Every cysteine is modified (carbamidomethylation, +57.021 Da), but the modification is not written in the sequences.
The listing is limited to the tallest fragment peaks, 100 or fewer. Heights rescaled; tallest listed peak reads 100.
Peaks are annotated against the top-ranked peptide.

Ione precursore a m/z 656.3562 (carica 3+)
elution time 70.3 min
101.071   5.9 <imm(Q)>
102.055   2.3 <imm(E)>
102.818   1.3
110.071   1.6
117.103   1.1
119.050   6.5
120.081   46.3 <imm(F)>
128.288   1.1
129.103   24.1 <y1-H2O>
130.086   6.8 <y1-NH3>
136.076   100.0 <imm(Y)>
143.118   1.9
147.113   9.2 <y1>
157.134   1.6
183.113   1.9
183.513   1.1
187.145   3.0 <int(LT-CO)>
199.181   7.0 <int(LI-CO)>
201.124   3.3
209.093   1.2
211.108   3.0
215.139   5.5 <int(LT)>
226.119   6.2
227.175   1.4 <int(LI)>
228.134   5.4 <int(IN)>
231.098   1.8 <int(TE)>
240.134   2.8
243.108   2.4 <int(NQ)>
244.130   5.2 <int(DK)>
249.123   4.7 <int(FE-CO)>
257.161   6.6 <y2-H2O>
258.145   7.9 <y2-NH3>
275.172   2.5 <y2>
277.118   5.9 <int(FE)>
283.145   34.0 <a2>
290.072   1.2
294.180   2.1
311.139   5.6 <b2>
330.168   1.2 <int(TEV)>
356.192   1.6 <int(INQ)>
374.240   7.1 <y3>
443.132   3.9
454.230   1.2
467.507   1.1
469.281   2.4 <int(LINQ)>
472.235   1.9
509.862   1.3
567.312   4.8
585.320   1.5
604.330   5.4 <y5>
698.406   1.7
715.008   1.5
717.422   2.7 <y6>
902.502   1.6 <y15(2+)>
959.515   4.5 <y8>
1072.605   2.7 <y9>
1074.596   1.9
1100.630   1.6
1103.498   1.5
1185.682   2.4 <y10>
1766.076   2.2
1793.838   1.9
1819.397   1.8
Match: YFEVDKLINQLTEVQK [0.99]
Mods: none; Molecular formula: C90H143N21O28; Theoretical neutral mass: 1966.0411 Da; Precursor error: +2.9 ppm

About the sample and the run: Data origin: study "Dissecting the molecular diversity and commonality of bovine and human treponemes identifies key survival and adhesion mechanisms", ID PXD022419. The sample: material: cell pellet. Protease for the digest: trypsin. The spectra were recorded on Q Exactive.